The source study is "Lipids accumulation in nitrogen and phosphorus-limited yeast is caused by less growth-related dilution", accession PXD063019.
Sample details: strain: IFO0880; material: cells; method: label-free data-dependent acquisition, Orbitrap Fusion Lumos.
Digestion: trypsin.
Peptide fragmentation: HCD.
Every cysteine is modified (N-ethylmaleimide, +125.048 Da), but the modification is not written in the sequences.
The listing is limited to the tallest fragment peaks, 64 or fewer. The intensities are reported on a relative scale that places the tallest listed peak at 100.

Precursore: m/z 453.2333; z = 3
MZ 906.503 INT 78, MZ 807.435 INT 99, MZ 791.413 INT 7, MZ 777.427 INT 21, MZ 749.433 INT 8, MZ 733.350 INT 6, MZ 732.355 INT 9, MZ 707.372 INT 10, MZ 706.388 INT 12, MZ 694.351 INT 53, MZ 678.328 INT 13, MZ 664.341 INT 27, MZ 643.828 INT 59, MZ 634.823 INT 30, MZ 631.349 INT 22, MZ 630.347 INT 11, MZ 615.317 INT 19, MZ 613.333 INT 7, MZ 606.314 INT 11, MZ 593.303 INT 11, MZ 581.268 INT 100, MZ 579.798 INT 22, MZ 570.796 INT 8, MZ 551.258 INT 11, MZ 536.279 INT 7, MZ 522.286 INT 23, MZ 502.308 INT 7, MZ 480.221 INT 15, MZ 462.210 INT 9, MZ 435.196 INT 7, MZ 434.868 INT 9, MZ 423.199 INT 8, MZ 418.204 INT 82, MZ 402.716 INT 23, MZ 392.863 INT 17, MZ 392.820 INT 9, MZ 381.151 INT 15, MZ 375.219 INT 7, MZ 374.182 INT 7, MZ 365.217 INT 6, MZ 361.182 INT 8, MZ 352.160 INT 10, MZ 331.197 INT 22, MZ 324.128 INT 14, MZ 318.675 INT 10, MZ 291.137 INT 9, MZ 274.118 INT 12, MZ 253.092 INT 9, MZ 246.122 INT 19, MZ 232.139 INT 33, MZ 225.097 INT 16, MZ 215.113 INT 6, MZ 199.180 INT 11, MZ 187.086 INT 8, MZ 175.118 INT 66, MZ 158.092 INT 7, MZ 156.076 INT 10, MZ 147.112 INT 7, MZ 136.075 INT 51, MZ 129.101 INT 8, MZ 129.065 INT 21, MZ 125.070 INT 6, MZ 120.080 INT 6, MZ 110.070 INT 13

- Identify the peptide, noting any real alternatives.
  - AGADHVLLYGEGR, probability 0.99

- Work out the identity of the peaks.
  - immonium H, 110.07
- b2, 129.07
- immonium Y, 136.08
- y1-NH3, 158.09
- y1, 175.12
- y2-NH3, 215.11
- internal DH-CO, 225.10
- y2, 232.14
- internal DH, 253.09
- y5^2+, 291.14
- internal ADH, 324.13
- internal DHV, 352.16
- y3, 361.18
- internal GADH, 381.15
- y4, 418.20
- internal ADHV, 423.20
- y9^2+, 522.29
- b6, 551.26
- y10-H2O^2+, 570.80
- y10^2+, 579.80
- y5, 581.27
- y11-H2O^2+, 606.31
- y11^2+, 615.32
- y12-H2O^2+, 634.82
- y12^2+, 643.83
- b7, 664.34
- y6, 694.35
- a8, 749.43
- b8, 777.43
- y7, 807.44
- y8, 906.50

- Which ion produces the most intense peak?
  That peak, m/z 581.268, is y5: the last 5 residues (YGEGR), charge 1+.

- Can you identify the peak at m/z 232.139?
  That peak, m/z 232.139, is y2: the last 2 residues (GR), charge 1+.